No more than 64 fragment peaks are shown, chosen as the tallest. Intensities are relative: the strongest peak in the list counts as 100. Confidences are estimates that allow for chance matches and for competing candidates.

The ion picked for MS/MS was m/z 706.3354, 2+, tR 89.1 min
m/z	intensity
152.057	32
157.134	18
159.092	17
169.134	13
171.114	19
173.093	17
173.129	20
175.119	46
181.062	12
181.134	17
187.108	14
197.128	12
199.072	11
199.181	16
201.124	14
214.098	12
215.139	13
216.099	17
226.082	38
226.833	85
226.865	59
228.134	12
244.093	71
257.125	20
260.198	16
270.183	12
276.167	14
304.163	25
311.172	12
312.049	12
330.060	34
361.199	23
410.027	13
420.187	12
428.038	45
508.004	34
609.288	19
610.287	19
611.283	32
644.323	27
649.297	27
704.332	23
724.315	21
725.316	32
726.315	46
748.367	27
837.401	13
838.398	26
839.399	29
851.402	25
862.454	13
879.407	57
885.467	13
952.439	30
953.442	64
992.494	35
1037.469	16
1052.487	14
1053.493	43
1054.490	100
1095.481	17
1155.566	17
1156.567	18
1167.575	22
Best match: AGQYLMVVMDER - 90%
Theoretical neutral mass: 1410.6636 Da
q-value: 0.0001
Protein match: NAD(P)H-flavin reductase (fre, P0AEN3)
Position in protein: 33-44
Measured neutral mass: 1410.656 Da
Order not shown by the fragments: A1-Q3, M9-D10
Fragment annotation:
175.119	y1 +R
304.163	y2 +E
649.297	y5 +VMD
748.367	y6 +V
879.407	y7 +M
992.494	y8 +L
1155.566	y9 +Y
257.125	b3 +AGQ
420.187	b4 +Y
862.454	b8
1156.567	y9 isotope

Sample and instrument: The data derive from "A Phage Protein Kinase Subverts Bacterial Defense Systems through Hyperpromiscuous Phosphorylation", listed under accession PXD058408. Taxonomy: Escherichia coli. Experimental condition: material: cells. Enzymatic digestion was performed using trypsin. Peptide fragmentation: HCD.